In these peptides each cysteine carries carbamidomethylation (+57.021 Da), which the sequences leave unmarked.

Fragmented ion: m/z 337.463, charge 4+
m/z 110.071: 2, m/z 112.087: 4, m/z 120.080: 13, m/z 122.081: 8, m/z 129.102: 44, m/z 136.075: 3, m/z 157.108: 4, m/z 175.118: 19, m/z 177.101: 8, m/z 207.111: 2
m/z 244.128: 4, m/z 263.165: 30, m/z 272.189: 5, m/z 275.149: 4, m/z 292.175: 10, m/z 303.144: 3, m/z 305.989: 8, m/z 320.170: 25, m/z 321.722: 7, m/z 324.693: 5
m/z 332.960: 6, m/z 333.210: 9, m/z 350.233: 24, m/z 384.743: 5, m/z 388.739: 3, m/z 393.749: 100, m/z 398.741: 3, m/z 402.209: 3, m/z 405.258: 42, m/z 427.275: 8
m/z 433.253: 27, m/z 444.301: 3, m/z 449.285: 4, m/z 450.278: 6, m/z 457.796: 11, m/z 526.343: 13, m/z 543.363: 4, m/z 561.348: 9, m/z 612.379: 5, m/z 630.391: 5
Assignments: 112.09 (imm R-NH3), 136.08 (imm Y), 157.11 (y1-H2O), 175.12 (y1), 244.13 (SGV internal), 272.19 (y4^2+), 292.18 (a2), 303.14 (b2-NH3), 320.17 (b2), 321.72 (y5^2+), 324.69 (b5^2+), 332.96 (precursor-H2O^4+), 333.21 (precursor-NH3^4+), 350.23 (y6^2+), 384.74 (y7-H2O^2+), 393.75 (y7^2+), 405.26 (a3), 427.28 (y3-NH3), 433.25 (b3), 444.30 (y3), 449.29 (y8-NH3^2+), 457.80 (y8^2+), 526.34 (y4-NH3), 543.36 (y4), 561.35 (b4)
Peptide: RYLKSGVVLRR (99%)
Mods: none; Formula: C60H107N21O14; Intensity explained: 71%; Bonds covered: 8 of 10; From protein: MHC class I polypeptide-related sequence A (MICA, Q29983); Position in protein: 193-203; Organism: Homo sapiens; Neutral mass: 1345.823 Da

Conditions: Taxon: Homo sapiens. The protease used was trypsin. Fragmented using HCD.